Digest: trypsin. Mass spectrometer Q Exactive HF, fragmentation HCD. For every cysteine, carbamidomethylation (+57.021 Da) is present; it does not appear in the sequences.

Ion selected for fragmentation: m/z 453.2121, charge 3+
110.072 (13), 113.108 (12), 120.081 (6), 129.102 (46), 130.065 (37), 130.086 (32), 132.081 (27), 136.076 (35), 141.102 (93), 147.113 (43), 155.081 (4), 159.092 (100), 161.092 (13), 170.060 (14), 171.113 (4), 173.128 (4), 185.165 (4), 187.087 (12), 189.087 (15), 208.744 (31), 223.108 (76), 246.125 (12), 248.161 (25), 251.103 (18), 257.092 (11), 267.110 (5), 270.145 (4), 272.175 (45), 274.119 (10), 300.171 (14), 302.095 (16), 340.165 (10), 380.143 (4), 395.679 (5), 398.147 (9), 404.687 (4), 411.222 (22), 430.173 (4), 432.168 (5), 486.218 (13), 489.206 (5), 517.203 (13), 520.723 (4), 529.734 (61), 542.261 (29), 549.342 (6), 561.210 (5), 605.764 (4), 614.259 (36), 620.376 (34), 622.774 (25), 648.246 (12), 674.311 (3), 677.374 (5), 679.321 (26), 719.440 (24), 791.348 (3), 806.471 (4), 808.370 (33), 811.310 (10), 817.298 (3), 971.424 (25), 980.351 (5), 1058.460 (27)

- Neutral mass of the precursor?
  1356.614 Da, which is the difference m/z − 1.00728 multiplied by 3.

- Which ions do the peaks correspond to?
  147.113 y1 +K, 248.161 y2 +T, 411.222 y3 +Y, 542.261 y4 +M, 340.165 y5^2+ +H, 808.370 y6 +E, 404.687 y6^2+, 971.424 y7 +Y, 486.218 y7^2+, 1058.460 y8 +S, 529.734 y8^2+, 622.774 y9^2+ +W, 300.171 b2 +IW, 129.102 y1-H2O, 130.086 y1-NH3, 395.679 y6-H2O^2+, 520.723 y8-H2O^2+, 614.259 y9-NH3^2+, 272.175 a2, 223.108 internal SY-CO, 246.125 internal WS-CO, 251.103 internal SY, 267.110 internal EH, 274.119 internal WS, 380.143 internal SYE, 398.147 internal EHM, 430.173 internal YEH, 432.168 internal HMY, 517.203 internal SYEH, 561.210 internal YEHM, 110.072 H immonium, 136.076 Y immonium, 159.092 W immonium

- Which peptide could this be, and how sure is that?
  #1 IWSYEHMYTK, 99%

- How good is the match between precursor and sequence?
  Since the calculated m/z is 453.2130, the error works out to -2.1 ppm.

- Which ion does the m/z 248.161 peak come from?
  That's y2 at m/z 248.161, in other words the last 2 residues (TK), charge 1+.

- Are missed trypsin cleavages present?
  Missed cleavages: none.

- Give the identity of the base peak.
  At m/z 159.092: W immonium, corresponding to the immonium ion of tryptophan.